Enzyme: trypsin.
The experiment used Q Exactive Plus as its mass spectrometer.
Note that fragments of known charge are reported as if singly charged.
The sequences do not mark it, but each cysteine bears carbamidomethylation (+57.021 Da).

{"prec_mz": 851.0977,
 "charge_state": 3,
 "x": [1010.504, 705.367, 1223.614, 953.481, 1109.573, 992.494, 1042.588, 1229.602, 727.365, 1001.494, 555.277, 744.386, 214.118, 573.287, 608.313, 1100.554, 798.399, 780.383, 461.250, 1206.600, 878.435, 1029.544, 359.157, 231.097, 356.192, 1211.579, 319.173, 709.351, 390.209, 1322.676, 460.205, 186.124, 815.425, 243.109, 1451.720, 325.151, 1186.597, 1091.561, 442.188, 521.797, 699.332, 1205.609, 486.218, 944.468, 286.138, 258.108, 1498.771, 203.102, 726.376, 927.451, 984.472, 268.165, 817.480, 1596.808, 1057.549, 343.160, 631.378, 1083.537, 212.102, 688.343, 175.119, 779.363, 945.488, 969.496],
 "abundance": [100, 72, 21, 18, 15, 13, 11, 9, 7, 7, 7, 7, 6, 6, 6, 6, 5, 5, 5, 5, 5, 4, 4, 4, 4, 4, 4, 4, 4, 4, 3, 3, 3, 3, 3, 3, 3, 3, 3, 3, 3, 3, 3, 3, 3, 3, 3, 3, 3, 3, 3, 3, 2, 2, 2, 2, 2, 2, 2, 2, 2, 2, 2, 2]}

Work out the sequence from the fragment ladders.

Precursor at m/z 851.0977 and 3+, hence neutral mass 2550.271 Da.

y ladder, starting at 19.018 for water plus a proton, read from the C-terminus:
y1 175.119: +156.101 = R
y3 319.173: +144.054 = a gap that fits G + S (order open)
y4 390.209: +71.036 = A
y5 461.250: +71.041 = A
y6 608.313: +147.063 = F
y7 705.367: +97.054 = P
y9 953.481: +248.114 = a gap that fits F + T (order open)
y10 1010.504: +57.023 = G
y11 1109.573: +99.069 = V
y12 1223.614: +114.041 = N
y13 1322.676: +99.062 = V
y14 1451.720: +129.044 = E
From the last y ion up to MH+: 1099.56 = an open gap

Starting from a proton (1.007), the b series reads from the N-terminus:
b2 231.097: +230.090 = a gap that fits E + T, or M + V (order open)
b3 359.157: +128.060 = Q
b4 460.205: +101.048 = T
b5 573.287: +113.082 = L/I
b6 744.386: +171.099 = K(+43.01)
b7 815.425: +71.039 = A
b8 944.468: +129.043 = E
b9 1001.494: +57.026 = G
b10 1100.554: +99.060 = V
b11 1229.602: +129.048 = E

Reading, N- to C-terminus: [gap 230.090]QTLK(+43.01)AEGVEVNVG[gap 248.114]PFAA[gap 144.054]R (unresolved stretches are given as masses). Each L may be isoleucine.

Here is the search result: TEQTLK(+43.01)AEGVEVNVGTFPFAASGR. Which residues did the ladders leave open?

230.090 Da is TE, whose residues add up to 230.090.
248.114 Da is TF, whose residues add up to 248.116.
144.054 Da is SG, whose residues add up to 144.053.
Its calculated mass is 2550.271 Da, and the precursor gives 2550.271.

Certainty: highly likely, 90%
Ions assigned:
175.119 → y1
186.124 → internal VN-CO
203.102 → a2
214.118 → internal VN
231.097 → b2
258.108 → internal EQ
286.138 → internal EGV
319.173 → y3
325.151 → internal EVN-H2O
343.160 → internal EVN
359.157 → b3
390.209 → y4
442.188 → b4-H2O
460.205 → b4
461.250 → y5
555.277 → b5-H2O
573.287 → b5
608.313 → y6
688.343 → y7-NH3
705.367 → y7
726.376 → y14^2
727.365 → b6-NH3
744.386 → b6
798.399 → b7-NH3
815.425 → b7
927.451 → b8-NH3
944.468 → b8
953.481 → y9
984.472 → b9-NH3
992.494 → y10-H2O
1001.494 → b9
1010.504 → y10
1083.537 → b10-NH3
1091.561 → y11-H2O
1100.554 → b10
1109.573 → y11
1205.609 → y12-H2O
1206.600 → y12-NH3
1211.579 → b11-H2O
1223.614 → y12
1229.602 → b11
1322.676 → y13
1451.720 → y14